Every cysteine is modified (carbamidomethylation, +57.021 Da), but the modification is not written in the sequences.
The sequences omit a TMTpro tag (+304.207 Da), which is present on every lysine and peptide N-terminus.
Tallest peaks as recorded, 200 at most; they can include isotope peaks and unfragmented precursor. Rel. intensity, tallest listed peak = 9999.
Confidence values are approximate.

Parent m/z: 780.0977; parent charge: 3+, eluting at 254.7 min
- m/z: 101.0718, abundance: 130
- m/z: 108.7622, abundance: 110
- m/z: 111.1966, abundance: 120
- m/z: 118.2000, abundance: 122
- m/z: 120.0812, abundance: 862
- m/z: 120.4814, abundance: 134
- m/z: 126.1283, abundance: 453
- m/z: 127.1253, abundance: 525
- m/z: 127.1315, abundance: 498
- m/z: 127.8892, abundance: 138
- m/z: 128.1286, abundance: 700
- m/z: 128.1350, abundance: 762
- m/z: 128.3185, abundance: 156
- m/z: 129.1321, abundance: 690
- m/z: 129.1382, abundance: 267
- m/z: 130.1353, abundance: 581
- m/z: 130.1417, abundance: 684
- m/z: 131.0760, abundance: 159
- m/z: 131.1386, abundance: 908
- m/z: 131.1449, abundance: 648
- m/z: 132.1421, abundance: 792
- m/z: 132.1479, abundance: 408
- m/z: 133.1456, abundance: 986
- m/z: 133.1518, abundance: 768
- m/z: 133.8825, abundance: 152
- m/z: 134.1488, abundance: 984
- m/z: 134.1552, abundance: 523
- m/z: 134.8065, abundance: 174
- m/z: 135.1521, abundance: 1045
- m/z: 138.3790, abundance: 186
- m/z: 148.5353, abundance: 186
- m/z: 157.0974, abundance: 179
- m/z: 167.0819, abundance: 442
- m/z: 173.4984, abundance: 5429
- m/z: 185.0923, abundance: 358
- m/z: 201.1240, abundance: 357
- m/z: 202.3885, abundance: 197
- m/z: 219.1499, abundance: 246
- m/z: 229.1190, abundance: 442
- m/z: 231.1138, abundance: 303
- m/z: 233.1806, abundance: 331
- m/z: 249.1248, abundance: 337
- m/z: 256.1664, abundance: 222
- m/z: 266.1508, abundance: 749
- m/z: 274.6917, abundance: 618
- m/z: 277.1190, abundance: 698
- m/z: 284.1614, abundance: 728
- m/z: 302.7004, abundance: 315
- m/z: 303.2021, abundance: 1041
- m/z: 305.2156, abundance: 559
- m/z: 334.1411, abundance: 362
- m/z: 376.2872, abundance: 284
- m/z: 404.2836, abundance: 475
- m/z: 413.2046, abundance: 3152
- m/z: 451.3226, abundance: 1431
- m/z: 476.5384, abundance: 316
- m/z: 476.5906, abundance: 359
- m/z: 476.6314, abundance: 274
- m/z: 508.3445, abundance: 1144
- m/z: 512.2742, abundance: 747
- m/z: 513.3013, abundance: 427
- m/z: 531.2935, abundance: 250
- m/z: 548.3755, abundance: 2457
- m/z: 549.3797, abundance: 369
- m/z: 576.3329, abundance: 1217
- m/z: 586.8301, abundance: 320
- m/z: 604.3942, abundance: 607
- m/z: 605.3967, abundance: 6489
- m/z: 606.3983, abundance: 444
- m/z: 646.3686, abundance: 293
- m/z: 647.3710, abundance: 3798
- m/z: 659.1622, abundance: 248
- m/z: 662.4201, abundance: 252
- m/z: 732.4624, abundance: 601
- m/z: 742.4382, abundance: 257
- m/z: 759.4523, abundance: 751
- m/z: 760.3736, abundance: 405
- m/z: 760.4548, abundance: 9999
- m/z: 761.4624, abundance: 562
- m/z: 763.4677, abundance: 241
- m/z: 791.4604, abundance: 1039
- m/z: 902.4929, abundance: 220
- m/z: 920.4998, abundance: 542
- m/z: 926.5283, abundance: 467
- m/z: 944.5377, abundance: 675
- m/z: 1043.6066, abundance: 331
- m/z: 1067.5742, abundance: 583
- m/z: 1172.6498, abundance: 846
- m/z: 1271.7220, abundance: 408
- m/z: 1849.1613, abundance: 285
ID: VGDAIPSVEVFEGEPGK [99%]
Modified residues: only the fixed ones; Molecular formula: C93[13C]14H170N20[15N]4O33; Theoretical neutral mass: 2337.2713 Da; Mass error: -0.0 ppm; Explained intensity: 76%; Backbone bonds with an ion: 13 of 16; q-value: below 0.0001; Species: Mus musculus; Residues whose order the peaks leave open: G2-D3, P6-S7, G13-E14
Peaks accounted for:
y(1)	451.3226
y(2)	508.3445
y(3)	605.3967
y(3)^2+	303.2021
y(5)	791.4604
y(6)	920.4998
y(7)	1067.5742
b(1)	404.2836
b(3)	576.3329
b(4)	647.3710
b(5)	760.4548
b(7)	944.5377
b(8)	1043.6066
b(9)	1172.6498
b(10)	1271.7220
y(6)-18	902.4929
b(5)-18	742.4382
b(7)-18	926.5283
a(1)	376.2872
a(5)	732.4624
internal-PS-28	157.0974
internal-PS-18	167.0819
internal-PS	185.0923
internal-VE-28	201.1240
internal-VE	229.1190
internal-FE-28	249.1248
internal-PSV-18	266.1508
internal-FE	277.1190
internal-PSV	284.1614
internal-FEG	334.1411
internal-PSVE	413.2046
internal-PSVEV	512.2742
imm F	120.0812
cleaved tag	305.2156
reporter ion	126.1283
reporter ion	127.1253
reporter ion	127.1315
reporter ion	128.1286
reporter ion	128.1350
reporter ion	129.1321
reporter ion	129.1382
reporter ion	130.1353
reporter ion	130.1417
reporter ion	131.1386
reporter ion	131.1449
reporter ion	132.1421
reporter ion	132.1479
reporter ion	133.1456
reporter ion	133.1518
reporter ion	134.1488
reporter ion	134.1552
reporter ion	135.1521
y(3) M+1	606.3983
b(5) M+1	761.4624

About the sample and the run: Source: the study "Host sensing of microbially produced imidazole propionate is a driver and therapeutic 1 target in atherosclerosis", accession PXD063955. Biological source: Mus musculus. Digestion protease: trypsin. Recorded with HCD fragmentation (instrument: Orbitrap Fusion).